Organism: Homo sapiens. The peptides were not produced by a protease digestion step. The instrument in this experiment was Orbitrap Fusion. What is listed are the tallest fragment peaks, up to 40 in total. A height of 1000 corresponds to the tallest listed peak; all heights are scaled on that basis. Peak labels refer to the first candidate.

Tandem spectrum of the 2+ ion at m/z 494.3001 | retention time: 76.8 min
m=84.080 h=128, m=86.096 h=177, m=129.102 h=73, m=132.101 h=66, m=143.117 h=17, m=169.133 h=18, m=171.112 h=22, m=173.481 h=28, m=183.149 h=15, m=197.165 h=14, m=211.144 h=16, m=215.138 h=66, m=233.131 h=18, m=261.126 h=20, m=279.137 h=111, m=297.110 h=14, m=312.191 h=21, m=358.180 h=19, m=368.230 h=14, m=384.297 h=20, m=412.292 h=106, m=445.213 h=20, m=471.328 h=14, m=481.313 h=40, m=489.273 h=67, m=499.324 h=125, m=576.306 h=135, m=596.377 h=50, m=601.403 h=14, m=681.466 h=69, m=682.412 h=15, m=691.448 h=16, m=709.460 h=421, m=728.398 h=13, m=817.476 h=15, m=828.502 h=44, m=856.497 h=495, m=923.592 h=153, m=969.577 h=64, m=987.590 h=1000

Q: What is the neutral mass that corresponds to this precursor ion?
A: 986.586 Da, where the mass equals 2 times (m/z − 1.00728).

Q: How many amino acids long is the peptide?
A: 9 residues long.

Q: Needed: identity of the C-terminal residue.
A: L/I, that is, leucine or isoleucine.

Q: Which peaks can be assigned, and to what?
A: 132.101 (y1); 279.137 (y2); 489.273 (y4); 576.306 (y5); 412.292 (b4); 499.324 (b5); 596.377 (b6); 709.460 (b7); 856.497 (b8); 215.138 (y2-CH4SO); 261.126 (y2-H2O); 682.412 (y7-CH4SO); 728.398 (y7-H2O); 481.313 (b5-H2O); 691.448 (b7-H2O); 384.297 (a4); 471.328 (a5); 681.466 (a7); 828.502 (a8); 987.590 (precursor); 143.117 (internal LG-CO); 171.112 (internal LG); 183.149 (internal PL-CO); 211.144 (internal PL); 358.180 (internal PLM[Oxidation]); 445.213 (internal SPLM[Oxidation]); 84.080 (Imm-K-NH3); 86.096 (Imm-L/I)

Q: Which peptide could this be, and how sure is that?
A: KLGISPLM[Oxidation]L (99%)

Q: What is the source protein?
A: Ankyrin repeat and KH domain-containing protein 1 (ANKHD1, Q8IWZ3), residues 1188 to 1196; number of other genes with the same peptide: 1.

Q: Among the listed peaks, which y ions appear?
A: y1, y2, y4 and y5.